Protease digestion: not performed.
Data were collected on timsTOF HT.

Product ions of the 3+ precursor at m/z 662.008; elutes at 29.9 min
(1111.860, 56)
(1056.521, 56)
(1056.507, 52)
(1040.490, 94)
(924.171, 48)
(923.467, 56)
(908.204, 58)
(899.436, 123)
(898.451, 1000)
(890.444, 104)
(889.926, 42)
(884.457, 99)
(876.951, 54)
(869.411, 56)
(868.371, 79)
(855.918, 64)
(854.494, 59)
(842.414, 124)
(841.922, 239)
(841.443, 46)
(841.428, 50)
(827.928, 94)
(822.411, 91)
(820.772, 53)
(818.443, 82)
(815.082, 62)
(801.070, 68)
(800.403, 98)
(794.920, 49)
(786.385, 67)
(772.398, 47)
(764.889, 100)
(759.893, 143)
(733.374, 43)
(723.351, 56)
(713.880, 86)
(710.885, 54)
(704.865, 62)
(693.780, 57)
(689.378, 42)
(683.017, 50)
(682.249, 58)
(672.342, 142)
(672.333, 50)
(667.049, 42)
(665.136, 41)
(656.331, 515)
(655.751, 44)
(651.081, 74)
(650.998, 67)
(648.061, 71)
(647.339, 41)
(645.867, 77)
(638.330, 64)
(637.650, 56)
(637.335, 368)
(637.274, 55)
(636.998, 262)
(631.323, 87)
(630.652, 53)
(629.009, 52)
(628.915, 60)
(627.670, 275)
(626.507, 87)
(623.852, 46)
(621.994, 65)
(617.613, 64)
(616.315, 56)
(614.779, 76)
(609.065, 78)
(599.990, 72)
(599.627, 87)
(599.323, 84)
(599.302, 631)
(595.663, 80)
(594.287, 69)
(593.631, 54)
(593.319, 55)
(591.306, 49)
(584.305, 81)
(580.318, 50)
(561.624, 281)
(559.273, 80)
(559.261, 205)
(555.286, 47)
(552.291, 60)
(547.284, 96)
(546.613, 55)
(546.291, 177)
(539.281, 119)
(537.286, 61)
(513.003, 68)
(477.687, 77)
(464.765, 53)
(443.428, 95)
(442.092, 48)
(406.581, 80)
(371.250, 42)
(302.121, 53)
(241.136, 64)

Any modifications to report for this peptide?
No, none to report.

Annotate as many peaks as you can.
822.411: y7, 1056.507: y9 +YA, 559.261: b4, 672.342: b5 +I, 800.403: b6 +Q, 546.291: b8++ +KY, 759.893: b12++, 841.428: b13++ +Y, 898.451: b14++ +N, 704.865: y12-NH3++, 537.286: b8-H2O++, 889.926: b14-NH3++, 656.331: precursor-NH3+++

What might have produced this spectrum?
TRWDIQKYAREAYNLG
Match probability: 0.99
Alternative assignments: none in contention

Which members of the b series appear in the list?
b4, b5, b6, b8, b12, b13 and b14.

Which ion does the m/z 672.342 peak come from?
The peak at m/z 672.342 belongs to b5, i.e. the first 5 residues (TRWDI), charge 1+.

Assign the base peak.
The m/z 898.451 peak is b14++, meaning the first 14 residues (TRWDIQKYAREAYN), charge 2+.